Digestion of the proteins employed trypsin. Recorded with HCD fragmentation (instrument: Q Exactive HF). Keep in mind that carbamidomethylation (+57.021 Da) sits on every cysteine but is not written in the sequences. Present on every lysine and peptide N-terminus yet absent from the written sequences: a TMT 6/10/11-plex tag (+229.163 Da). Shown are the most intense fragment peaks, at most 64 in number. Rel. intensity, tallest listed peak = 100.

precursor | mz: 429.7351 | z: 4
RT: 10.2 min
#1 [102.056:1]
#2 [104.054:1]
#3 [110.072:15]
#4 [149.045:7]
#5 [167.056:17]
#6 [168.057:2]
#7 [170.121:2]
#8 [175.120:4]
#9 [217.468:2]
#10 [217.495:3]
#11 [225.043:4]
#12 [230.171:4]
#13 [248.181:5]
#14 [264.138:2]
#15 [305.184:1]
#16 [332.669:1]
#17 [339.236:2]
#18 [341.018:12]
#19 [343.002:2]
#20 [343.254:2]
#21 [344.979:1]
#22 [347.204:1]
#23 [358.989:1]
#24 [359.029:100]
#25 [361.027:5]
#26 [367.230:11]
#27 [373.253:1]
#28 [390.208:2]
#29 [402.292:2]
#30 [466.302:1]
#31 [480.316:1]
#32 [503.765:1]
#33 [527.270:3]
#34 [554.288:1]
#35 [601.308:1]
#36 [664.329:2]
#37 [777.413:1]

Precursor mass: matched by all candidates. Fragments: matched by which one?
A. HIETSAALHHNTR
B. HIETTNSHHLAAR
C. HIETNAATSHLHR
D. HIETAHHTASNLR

A

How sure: near certain
Ion assignments: 102.056 [imm(E)], 110.072 [imm(H)], 175.120 [y1], 230.171 [cleaved tag], 264.138 [y4++], 305.184 [b3++], 332.669 [y5++], 339.236 [a1], 367.230 [b1], 390.208 [y3], 480.316 [b2], 503.765 [y9++], 527.270 [y4], 554.288 [y10++], 664.329 [y5], 777.413 [y6]